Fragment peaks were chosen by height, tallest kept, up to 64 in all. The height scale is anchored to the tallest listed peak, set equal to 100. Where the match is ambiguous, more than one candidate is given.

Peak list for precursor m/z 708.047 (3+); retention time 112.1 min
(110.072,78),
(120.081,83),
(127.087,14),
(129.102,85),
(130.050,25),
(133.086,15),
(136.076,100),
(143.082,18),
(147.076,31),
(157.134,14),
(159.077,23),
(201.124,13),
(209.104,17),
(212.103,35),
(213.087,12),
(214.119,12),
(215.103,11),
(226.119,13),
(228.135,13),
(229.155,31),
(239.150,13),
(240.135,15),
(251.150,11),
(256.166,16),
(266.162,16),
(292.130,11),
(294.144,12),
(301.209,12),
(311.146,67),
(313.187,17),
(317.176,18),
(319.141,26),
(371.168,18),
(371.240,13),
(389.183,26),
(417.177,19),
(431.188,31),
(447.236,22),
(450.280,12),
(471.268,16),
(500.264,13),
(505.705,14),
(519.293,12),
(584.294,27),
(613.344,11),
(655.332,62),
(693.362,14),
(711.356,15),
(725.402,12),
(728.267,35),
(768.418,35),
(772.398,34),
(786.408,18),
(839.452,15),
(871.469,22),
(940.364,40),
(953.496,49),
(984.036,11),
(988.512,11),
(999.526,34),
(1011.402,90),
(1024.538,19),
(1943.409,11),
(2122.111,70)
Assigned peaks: 319.141 -> y2 +YH, 447.236 -> y3 +K, 584.294 -> y4 +H, 655.332 -> y5 +A, 768.418 -> y6 +L, 839.452 -> y7 +A, 953.496 -> y8 +N, 1024.538 -> y9 +A, 725.402 -> y14^2, 417.177 -> b4, 772.398 -> b7 +QKV, 871.469 -> b8 +V, 999.526 -> b10 +AG, 500.264 -> b10^2, 984.036 -> b19^2, 226.119 -> a3, 389.183 -> a4, 2122.111 -> p, 228.135 -> int. VAG, 256.166 -> int. ALA, 450.280 -> int. LAHK, 519.293 -> int. YQKV, 110.072 -> imm H, 136.076 -> imm Y
Matches: {"[-17.0265]-QAAYQKVVAGVANALAHKYH": "99%"}
Mods: cyclisation to pyroglutamate on the N-terminus; Formula: C97H148N28O26; Calculated mass: 2121.1120 Da; Matched intensity: 43%; Order not fixed by the main ion series: Q1-Y4, Q5-K6, A9-G10

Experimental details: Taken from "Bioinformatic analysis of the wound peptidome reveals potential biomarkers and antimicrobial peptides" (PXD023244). Species: Homo sapiens. Keep in mind that nobody digested this sample with a protease before measuring it.